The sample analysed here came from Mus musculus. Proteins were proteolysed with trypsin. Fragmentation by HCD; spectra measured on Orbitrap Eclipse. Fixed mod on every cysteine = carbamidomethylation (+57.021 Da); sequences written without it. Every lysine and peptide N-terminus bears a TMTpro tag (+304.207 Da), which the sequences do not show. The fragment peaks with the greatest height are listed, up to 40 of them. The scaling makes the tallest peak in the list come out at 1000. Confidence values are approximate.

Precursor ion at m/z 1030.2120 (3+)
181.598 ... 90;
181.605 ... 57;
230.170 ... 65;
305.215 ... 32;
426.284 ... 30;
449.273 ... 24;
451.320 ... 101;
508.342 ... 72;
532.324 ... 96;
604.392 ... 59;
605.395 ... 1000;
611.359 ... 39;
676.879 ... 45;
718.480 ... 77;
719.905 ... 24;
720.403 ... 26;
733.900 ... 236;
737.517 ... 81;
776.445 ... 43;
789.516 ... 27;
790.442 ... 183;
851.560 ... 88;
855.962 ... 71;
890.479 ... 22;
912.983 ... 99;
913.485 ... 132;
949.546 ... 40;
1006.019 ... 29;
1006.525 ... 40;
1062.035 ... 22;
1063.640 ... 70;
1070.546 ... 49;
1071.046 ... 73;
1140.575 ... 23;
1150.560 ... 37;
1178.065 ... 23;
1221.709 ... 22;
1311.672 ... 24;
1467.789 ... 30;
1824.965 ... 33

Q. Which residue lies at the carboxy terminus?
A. K (lysine).

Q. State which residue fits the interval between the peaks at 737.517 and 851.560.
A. The gap equals 114.043 and corresponds to asparagine (N), which has a residue mass of 114.043.

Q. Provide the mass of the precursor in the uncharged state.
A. The m/z less the proton mass (1.00728), all multiplied by 3, is 3087.614 Da.

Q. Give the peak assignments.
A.
305.215,cleaved tag
426.284,b2 2+
451.320,y1
508.342,y2
532.324,b4 2+
605.395,y3
611.359,b6 2+
676.879,b7 2+
718.480,y4
733.900,b8 2+
737.517,b1
789.516,y5
790.442,b9 2+
851.560,b2
855.962,b10 2+
912.983,b11 2+
913.485,b11 2+ isotope
949.546,y6
1006.019,b12 2+
1006.525,b12 2+ isotope
1062.035,b13-NH3 2+
1063.640,b4
1070.546,b13 2+
1071.046,b13 2+ isotope
1150.560,b14 2+
1221.709,b6
1824.965,b11

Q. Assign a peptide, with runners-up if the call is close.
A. KNPDGTMNLMNWECAIPGK (confidence 99%)

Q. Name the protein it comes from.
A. SUMO-conjugating enzyme UBC9 (Ube2i, P63280), residues 30 to 48.